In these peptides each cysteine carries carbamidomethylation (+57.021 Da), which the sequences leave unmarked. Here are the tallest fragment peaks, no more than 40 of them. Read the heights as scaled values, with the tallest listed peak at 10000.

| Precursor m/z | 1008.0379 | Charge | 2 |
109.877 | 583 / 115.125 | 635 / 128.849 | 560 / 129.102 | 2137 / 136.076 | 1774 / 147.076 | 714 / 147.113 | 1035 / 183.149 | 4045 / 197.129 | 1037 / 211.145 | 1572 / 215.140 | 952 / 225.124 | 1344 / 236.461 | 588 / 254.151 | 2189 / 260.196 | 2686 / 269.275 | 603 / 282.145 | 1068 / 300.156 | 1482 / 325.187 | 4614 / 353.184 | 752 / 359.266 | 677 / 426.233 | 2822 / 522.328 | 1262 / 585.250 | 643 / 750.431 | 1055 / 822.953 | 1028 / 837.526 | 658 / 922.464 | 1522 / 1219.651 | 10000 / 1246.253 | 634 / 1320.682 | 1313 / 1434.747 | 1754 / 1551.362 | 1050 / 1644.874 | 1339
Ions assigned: y1-H2O at 129.102 | Imm-Y at 136.076 | y1 at 147.113 | internal PL-CO at 183.149 | internal PV at 197.129 | internal PL at 211.145 | a2 at 215.140 | b2-H2O at 225.124 | y2 at 260.196 | b3-H2O at 282.145 | b3 at 300.156 | internal PLN at 325.187 | b4-H2O at 353.184 | y3 at 359.266 | internal PLNT at 426.233 | y4 at 522.328 | internal PVTGDD at 585.250 | y6 at 750.431 | y15++ at 822.953 | y11 at 1219.651 | y12 at 1320.682 | y13 at 1434.747 | y15 at 1644.874
Hits:
* ELGAPLNTPVTGDDIYVLK - 99%
Formula: C91H147N21O30; Intensity explained: 83%; Backbone bonds with an ion: 10 of 18; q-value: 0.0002; Neutral mass: 2014.061 Da

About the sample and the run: Proteins were digested with trypsin. Acquired on Orbitrap Fusion. Fragment m/z values are singly charged equivalents where a charge could be assigned, and as recorded otherwise.